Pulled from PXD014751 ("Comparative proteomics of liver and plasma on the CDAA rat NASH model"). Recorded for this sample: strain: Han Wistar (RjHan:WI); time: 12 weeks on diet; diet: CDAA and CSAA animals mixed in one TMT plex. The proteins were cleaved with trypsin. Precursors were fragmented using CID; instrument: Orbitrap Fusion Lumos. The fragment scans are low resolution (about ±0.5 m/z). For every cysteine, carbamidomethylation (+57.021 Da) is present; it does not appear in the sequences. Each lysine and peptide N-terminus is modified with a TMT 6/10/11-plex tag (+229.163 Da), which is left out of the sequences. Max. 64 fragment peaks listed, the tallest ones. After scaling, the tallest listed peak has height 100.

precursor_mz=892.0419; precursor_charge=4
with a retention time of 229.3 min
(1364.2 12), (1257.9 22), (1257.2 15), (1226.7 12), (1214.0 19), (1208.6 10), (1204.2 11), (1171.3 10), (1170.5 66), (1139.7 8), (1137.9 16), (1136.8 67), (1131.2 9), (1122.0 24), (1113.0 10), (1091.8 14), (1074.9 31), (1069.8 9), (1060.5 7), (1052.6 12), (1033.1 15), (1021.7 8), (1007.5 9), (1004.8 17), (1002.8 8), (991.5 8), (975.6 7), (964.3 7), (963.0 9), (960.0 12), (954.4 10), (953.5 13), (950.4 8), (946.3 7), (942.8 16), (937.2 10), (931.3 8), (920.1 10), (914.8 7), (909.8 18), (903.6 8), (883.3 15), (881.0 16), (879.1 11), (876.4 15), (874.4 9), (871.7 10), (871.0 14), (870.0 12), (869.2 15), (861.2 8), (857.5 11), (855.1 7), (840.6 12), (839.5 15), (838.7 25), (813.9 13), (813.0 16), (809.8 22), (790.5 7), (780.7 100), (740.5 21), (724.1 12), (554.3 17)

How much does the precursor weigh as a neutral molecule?
Result 3564.138 Da; calc: (m/z − 1.00728) × 4.

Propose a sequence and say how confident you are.
#1 NPLWVNVSSPPLLKDELLTSLGKK, very strong

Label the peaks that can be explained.
y3 +GKK 790.5; y4 +L 903.6; y6 +TS 1091.8; y9++ +ELL 724.1; y14++ 1122.0; y15++ +P 1170.5; y15+++ 780.7; y16++ +S 1214.0; y16+++ 809.8; y17+++ +S 838.7; y19++ +NV 1364.2; y19+++ 909.8; y20+++ +V 942.8; y21+++ +W 1004.8; y23+++ +PL 1074.9; b3 +NPL 554.3; b4 +W 740.5; b6 +VN 953.5; b7 +V 1052.6; b8 +S 1139.7; b9 +S 1226.7; b14++ 1002.8; b15++ +D 1060.5; b9-H2O 1208.6